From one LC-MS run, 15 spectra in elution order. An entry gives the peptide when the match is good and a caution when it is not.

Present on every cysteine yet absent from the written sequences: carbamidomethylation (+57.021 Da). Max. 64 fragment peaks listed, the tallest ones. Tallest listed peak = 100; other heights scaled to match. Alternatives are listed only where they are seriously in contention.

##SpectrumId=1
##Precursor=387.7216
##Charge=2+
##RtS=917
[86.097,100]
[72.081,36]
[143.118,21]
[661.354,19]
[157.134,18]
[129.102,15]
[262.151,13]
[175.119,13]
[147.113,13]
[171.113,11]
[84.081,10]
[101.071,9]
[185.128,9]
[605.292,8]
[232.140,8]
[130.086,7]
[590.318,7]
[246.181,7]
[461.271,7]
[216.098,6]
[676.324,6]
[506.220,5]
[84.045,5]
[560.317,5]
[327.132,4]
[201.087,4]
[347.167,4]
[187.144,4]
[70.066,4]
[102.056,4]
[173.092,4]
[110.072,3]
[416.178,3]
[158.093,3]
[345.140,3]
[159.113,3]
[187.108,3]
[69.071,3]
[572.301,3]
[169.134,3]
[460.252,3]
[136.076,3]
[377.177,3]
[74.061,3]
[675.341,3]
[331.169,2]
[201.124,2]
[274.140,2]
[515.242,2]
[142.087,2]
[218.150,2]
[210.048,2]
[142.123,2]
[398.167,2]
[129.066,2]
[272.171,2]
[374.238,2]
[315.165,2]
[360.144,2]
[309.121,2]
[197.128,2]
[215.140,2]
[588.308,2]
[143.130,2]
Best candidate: IAESQVK
Certainty: 95%
Lower-ranked matches: none found
Molecular formula: C33H59N9O12
Mass error: +0.4 ppm
Explained intensity: 64%
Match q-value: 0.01
Fragment annotation:
  72.081 Imm-V
  84.045 Imm-E-H2O
  84.081 Imm-K-NH3
  86.097 Imm-L/I
  101.071 Imm-Q
  102.056 Imm-E
  129.102 y1-H2O
  130.086 y1-NH3
  147.113 y1
  157.134 a2
  173.092 AE-CO internal
  185.128 b2
  201.087 AE internal
  216.098 SQ internal
  246.181 y2
  315.165 SQV internal
  327.132 ESQ-H2O internal
  345.140 ESQ internal
  374.238 y3
  416.178 AESQ internal
  461.271 y4
  572.301 y5-H2O
  590.318 y5
  661.354 y6

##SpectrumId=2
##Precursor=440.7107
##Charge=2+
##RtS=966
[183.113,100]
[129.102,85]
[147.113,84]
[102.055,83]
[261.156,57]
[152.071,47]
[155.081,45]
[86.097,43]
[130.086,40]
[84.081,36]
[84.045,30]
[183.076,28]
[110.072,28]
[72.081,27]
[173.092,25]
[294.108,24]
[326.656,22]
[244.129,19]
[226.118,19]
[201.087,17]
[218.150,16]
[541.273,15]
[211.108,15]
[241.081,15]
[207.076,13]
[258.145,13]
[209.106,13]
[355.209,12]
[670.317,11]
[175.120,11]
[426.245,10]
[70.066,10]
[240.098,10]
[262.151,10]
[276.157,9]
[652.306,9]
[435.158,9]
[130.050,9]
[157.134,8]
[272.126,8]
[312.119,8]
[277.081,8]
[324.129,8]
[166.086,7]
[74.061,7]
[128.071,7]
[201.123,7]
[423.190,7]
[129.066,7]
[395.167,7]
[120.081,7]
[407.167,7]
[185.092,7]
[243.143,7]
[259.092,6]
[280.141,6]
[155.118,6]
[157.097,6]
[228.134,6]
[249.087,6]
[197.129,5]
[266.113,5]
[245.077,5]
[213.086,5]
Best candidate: (pyro)-QVEDAHAK
Certainty: 90%
Lower-ranked matches: none found
Molecular formula: C37H57N11O14
Mass error: -2.0 ppm
Explained intensity: 52%
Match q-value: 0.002
Fragment annotation:
  72.081 Imm-V
  84.045 a1
  84.081 Imm-K-NH3
  102.055 Imm-E
  110.072 Imm-H
  129.102 y1-H2O
  130.086 y1-NH3
  147.113 y1
  183.113 a2
  201.123 y2-NH3
  211.108 b2
  218.150 y2
  280.141 AHA internal
  324.129 DAH internal
  326.656 y6-H2O^2
  355.209 y3
  395.167 DAHA internal
  426.245 y4
  541.273 y5
  652.306 y6-H2O
  670.317 y6

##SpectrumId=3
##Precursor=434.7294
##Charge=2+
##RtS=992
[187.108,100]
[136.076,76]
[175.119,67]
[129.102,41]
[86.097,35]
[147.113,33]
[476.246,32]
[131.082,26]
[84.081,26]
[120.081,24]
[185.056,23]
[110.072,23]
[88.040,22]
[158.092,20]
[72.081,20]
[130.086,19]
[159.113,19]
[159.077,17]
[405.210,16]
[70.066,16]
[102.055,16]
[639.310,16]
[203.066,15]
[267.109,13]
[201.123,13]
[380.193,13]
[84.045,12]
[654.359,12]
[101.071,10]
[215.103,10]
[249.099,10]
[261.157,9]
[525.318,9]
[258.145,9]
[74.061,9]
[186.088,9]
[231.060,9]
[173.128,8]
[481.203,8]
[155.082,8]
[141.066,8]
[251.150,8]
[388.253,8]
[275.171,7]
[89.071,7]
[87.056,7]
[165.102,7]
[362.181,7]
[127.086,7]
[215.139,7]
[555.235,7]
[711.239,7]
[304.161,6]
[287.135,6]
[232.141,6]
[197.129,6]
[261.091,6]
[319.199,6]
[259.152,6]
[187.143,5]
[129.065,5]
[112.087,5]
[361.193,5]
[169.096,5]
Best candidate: DVEHLQK
Certainty: 85%
Lower-ranked matches: none found
Molecular formula: C37H61N11O13
Mass error: -0.9 ppm
Explained intensity: 43%
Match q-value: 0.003
Fragment annotation:
  72.081 Imm-V
  84.045 Imm-E-H2O
  84.081 Imm-K-NH3
  86.097 Imm-L/I
  88.040 a1
  101.071 Imm-Q
  102.055 Imm-E
  110.072 Imm-H
  129.102 y1-H2O
  130.086 y1-NH3
  147.113 y1
  187.108 a2
  215.103 b2
  258.145 y2-NH3
  275.171 y2
  362.181 EHL-H2O internal
  380.193 EHL internal
  388.253 y3
  481.203 b4
  525.318 y4
  654.359 y5

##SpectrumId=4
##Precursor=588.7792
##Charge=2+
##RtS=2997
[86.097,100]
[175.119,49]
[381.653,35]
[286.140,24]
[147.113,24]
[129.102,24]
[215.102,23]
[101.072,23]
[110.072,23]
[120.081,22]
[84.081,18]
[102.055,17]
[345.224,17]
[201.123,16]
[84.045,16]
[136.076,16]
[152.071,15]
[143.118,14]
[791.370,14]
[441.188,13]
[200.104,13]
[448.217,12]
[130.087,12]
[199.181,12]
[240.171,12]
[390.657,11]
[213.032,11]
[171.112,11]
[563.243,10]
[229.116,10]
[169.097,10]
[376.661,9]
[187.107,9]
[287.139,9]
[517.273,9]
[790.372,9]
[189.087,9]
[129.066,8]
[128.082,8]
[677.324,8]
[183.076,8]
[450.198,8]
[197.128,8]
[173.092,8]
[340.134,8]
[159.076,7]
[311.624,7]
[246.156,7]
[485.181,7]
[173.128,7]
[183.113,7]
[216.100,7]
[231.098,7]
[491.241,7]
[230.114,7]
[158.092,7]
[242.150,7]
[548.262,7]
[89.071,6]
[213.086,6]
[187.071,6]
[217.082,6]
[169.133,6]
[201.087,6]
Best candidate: unassigned

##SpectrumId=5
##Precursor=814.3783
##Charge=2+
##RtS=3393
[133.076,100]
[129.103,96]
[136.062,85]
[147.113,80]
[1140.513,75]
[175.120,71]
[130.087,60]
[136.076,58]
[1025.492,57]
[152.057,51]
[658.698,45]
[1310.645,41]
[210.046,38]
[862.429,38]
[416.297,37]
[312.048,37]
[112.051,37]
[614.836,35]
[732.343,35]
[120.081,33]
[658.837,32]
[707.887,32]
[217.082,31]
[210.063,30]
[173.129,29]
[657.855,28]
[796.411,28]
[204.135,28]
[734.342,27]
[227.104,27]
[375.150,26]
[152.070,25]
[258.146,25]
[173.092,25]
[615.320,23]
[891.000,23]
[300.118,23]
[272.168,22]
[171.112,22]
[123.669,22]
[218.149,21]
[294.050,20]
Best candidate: TSEGLDYSEDDIRK
Certainty: 98%
Lower-ranked matches: none found
Molecular formula: C67H106N18O29
Mass error: +2.9 ppm
Explained intensity: 35%
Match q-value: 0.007
Fragment annotation:
  129.103 y1-H2O
  130.087 y1-NH3
  136.076 Imm-Y
  147.113 y1
  300.118 b3-H2O
  375.150 b4
  416.297 y3
  862.429 y7
  1025.492 y8
  1140.513 y9
  1310.645 y11

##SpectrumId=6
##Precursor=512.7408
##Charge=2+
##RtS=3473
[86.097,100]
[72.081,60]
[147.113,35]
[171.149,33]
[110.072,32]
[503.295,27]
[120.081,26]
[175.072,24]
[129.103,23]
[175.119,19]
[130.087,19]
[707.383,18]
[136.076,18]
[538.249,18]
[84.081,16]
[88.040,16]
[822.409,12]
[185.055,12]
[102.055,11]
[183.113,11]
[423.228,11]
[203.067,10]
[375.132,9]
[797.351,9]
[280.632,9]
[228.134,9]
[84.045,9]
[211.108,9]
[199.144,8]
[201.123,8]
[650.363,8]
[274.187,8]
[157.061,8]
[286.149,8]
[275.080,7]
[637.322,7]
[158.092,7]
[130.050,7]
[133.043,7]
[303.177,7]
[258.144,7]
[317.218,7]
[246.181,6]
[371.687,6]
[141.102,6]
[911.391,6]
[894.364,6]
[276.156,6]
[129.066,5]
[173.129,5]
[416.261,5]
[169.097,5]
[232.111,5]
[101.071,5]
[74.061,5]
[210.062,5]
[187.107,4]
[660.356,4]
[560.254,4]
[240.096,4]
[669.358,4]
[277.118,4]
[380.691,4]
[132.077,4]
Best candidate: not identified

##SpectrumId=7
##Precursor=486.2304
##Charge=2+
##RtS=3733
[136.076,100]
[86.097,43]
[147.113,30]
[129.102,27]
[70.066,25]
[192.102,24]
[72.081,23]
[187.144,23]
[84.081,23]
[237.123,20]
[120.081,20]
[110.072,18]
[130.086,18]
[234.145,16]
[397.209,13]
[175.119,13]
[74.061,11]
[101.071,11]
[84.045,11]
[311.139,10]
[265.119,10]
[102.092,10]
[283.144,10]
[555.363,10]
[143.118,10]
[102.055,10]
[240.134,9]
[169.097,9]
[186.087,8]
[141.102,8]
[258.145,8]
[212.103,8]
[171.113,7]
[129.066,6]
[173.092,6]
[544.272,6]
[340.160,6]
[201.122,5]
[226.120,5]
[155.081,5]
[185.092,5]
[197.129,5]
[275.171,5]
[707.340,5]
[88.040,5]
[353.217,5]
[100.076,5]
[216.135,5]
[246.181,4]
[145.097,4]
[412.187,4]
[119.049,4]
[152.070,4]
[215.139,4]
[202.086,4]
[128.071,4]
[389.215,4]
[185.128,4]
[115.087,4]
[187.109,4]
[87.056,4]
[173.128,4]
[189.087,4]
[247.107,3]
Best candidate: YTYFYSK
Certainty: 85%
Lower-ranked matches: none found
Molecular formula: C49H62N8O13
Mass error: +2.7 ppm
Explained intensity: 42%
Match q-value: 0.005
Fragment annotation:
  74.061 Imm-T
  84.081 Imm-K-NH3
  120.081 Imm-F
  129.102 y1-H2O
  130.086 y1-NH3
  136.076 Imm-Y
  147.113 y1
  216.135 y2-H2O
  234.145 y2
  237.123 a2
  247.107 b2-H2O
  265.119 b2
  397.209 y3
  412.187 TYF internal
  544.272 y4
  707.340 y5

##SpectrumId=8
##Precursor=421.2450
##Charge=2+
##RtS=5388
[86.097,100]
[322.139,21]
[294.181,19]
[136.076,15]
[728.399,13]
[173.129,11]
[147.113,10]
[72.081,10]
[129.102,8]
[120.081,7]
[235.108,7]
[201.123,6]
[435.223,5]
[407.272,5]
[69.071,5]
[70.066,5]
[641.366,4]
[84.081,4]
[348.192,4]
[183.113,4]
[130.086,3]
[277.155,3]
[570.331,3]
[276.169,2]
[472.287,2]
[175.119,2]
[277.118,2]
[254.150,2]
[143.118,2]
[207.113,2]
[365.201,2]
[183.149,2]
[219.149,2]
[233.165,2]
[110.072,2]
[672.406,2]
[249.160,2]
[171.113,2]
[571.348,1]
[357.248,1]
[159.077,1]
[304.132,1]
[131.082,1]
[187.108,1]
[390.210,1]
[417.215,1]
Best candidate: ISAYLFK
Certainty: 95%
Lower-ranked matches: none found
Molecular formula: C42H64N8O10
Mass error: +1.1 ppm
Explained intensity: 83%
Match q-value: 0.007
Fragment annotation:
  84.081 Imm-K-NH3
  86.097 Imm-L/I
  120.081 Imm-F
  129.102 y1-H2O
  130.086 y1-NH3
  131.082 SA-CO internal
  136.076 Imm-Y
  147.113 y1
  159.077 SA internal
  173.129 a2
  183.113 b2-H2O
  201.123 b2
  207.113 AY-CO internal
  235.108 AY internal
  254.150 b3-H2O
  276.169 y2-H2O
  277.155 y2-NH3
  294.181 y2
  304.132 SAY-H2O internal
  322.139 SAY internal
  348.192 AYL internal
  417.215 b4-H2O
  435.223 b4
  570.331 y4
  641.366 y5
  728.399 y6

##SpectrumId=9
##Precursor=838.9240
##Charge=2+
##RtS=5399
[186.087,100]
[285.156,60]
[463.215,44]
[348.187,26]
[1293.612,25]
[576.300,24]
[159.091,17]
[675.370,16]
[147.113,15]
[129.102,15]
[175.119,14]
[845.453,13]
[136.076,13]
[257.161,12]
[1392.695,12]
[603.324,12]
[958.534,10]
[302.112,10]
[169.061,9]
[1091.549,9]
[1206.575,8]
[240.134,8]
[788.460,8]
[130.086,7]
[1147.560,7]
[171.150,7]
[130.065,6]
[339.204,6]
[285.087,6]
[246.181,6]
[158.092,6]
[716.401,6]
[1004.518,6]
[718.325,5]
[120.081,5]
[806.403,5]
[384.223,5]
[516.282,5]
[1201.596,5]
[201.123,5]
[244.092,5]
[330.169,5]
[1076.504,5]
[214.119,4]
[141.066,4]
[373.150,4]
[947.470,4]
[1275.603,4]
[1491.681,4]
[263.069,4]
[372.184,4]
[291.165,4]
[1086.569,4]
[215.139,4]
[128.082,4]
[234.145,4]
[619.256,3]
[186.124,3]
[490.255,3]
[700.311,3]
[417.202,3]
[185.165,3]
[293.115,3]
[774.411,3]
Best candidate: none found

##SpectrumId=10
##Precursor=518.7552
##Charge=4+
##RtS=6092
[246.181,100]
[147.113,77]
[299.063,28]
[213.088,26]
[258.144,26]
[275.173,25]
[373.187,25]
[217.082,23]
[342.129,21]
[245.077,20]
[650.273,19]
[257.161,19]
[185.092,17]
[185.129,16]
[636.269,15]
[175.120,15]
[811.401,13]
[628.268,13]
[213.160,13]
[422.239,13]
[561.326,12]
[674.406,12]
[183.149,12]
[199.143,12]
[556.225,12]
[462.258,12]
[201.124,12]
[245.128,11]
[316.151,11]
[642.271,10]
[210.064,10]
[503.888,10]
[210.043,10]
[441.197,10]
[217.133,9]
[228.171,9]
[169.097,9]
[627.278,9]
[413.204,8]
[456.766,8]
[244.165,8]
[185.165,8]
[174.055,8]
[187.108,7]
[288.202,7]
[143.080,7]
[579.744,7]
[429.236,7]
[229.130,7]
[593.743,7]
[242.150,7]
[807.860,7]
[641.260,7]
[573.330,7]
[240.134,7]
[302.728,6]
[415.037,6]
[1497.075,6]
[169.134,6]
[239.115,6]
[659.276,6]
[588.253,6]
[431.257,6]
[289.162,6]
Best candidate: none found

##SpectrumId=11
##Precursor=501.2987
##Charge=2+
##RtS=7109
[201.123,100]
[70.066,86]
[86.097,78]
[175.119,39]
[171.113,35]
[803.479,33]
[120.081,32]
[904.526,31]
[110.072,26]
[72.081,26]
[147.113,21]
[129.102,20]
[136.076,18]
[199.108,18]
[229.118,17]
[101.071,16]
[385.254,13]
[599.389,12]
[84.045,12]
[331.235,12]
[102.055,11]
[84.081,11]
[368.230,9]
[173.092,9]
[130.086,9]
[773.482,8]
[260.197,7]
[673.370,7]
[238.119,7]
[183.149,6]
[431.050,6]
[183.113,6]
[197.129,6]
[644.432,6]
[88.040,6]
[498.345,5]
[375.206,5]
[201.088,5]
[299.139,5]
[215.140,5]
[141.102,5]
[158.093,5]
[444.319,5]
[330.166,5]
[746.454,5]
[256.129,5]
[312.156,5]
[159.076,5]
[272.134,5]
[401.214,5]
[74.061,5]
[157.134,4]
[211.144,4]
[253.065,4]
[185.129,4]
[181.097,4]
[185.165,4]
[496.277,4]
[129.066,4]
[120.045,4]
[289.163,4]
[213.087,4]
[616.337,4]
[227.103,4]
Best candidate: DLETVIALK
Certainty: 90%
Lower-ranked matches: none found
Molecular formula: C45H80N10O15
Mass error: +2.4 ppm
Explained intensity: 40%
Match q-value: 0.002
Fragment annotation:
  72.081 Imm-V
  74.061 Imm-T
  84.045 Imm-E-H2O
  84.081 Imm-K-NH3
  86.097 Imm-L/I
  88.040 a1
  102.055 Imm-E
  129.102 y1-H2O
  130.086 y1-NH3
  147.113 y1
  201.123 a2
  229.118 b2
  260.197 y2
  330.166 a3
  331.235 y3
  444.319 y4
  644.432 y6
  773.482 y7

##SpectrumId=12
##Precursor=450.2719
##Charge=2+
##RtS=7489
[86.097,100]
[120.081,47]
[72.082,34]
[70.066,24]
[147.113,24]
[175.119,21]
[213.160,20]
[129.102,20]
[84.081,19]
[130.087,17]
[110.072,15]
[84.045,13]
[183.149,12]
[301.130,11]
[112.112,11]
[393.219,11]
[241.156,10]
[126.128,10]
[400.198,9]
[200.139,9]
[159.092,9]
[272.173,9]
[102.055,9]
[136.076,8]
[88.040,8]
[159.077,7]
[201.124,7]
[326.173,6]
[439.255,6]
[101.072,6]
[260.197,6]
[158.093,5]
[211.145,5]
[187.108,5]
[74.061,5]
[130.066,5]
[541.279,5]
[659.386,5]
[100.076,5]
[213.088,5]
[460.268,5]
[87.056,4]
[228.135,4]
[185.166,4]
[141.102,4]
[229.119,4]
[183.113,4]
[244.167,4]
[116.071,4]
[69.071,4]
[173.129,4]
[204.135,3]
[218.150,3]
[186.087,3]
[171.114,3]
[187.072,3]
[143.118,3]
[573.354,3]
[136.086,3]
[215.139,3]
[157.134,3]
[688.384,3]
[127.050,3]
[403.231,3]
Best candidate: unknown

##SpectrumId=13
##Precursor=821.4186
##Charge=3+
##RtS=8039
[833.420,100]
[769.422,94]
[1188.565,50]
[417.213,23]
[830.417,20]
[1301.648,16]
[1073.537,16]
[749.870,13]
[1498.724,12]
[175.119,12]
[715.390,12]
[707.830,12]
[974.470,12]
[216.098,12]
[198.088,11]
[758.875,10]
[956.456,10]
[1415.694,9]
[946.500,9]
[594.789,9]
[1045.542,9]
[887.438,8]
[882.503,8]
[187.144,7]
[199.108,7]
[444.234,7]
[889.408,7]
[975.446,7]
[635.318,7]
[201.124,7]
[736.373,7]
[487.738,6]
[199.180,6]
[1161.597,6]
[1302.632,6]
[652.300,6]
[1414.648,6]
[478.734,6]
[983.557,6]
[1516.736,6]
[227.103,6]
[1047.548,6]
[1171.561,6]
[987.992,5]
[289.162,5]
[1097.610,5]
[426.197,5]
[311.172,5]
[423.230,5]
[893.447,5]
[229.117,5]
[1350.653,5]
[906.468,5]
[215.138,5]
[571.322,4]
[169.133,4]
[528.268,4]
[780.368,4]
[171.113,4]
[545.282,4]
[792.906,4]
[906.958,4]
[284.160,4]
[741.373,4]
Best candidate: no confident match

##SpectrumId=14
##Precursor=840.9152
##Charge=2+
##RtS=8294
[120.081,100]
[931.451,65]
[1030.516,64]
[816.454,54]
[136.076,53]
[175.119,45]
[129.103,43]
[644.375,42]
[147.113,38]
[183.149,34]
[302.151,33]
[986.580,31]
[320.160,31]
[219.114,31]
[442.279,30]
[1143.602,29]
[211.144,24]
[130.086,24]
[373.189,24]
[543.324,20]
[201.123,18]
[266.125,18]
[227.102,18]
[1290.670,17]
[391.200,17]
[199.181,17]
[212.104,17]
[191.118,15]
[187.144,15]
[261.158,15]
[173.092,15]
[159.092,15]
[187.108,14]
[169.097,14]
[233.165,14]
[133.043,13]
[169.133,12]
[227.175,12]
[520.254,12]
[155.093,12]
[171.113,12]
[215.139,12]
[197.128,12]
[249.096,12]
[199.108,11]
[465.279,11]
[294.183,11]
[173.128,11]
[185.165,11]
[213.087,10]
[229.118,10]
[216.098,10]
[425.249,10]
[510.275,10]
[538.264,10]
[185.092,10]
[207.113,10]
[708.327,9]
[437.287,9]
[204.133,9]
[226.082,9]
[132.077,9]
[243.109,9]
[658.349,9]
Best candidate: FSCDGQGIGGFLPAVR
Certainty: 55%
Lower-ranked matches: none found
Fragment annotation:
  120.081 Imm-F
  133.043 Imm-C(cam)
  175.119 y1
  207.113 a2
  425.249 y4-NH3
  442.279 y4
  465.279 y9^2
  986.580 y10

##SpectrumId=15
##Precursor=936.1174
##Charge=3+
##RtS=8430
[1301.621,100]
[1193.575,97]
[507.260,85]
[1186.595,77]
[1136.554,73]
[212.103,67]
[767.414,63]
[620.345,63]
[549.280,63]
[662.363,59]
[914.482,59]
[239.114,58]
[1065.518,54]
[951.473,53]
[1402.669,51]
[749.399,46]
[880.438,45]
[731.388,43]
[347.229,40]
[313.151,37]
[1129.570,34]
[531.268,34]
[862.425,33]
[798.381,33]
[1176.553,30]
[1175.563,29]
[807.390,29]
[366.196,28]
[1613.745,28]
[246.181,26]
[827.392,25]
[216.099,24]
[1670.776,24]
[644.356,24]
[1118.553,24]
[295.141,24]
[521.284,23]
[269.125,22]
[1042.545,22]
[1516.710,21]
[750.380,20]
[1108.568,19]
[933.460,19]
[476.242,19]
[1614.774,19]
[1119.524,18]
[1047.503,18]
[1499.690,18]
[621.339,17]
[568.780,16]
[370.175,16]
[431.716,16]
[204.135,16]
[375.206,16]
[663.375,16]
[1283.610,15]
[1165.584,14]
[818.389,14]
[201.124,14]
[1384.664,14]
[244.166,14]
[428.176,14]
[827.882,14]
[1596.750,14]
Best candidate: no peptide assigned

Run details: The study covers Caenorhabditis elegans and Homo sapiens. Enzymatic digestion was performed using trypsin. Setup: Q Exactive HF, HCD.